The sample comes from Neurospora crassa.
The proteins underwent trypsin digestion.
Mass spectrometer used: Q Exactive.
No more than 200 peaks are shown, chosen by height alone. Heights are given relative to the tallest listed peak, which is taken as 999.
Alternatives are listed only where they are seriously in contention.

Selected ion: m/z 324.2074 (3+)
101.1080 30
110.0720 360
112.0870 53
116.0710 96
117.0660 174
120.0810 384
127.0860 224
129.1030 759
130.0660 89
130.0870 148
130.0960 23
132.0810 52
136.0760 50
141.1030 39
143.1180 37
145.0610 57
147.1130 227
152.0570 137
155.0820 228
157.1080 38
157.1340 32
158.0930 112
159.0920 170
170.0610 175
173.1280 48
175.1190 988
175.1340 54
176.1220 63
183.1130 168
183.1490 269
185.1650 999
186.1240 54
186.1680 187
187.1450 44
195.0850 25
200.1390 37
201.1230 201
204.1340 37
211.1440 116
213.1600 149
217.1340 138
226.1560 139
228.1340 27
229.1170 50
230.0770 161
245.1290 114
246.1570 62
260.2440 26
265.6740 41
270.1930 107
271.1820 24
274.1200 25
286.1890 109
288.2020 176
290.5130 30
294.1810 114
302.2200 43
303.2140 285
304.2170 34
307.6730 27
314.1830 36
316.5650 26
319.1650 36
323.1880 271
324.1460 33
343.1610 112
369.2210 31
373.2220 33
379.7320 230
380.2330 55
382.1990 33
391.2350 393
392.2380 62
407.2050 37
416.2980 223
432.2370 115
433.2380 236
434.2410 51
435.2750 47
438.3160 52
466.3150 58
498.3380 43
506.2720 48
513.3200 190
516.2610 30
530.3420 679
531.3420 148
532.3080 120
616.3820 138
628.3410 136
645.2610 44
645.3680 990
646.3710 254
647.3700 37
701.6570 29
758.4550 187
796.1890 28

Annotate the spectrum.
185.1650: a2, 645.3680: y5, 175.1190: y1, 530.3420: y4, 303.2140: y2, 646.3710: y5 isotope, 379.7320: y6^2, 416.2980: y3, 201.1230: LD-CO internal, 513.3200: y4-NH3, 186.1680: a2 isotope, 758.4550: y6, 230.0770: DN internal, 213.1600: b2, 531.3420: y4 isotope, 628.3410: y5-NH3, 158.0930: y1-NH3, 343.1610: LDN internal, 286.1890: y2-NH3, 176.1220: y1 isotope, 380.2330: y6^2 isotope, 112.0870: immonium R-NH3, 229.1170: LD internal, 265.6740: y4^2, 157.1080: y1-H2O, 647.3700: y5 2nd isotope, 200.1390: y3-NH3^2, 314.1830: y5-H2O^2, 304.2170: y2 isotope, 101.1080: immonium K, 228.1340: NI internal

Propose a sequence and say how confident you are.
LVLDNIKR (confidence 99%)

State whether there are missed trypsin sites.
1, namely after K7.

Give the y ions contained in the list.
y1, y2, y3, y4, y5 and y6.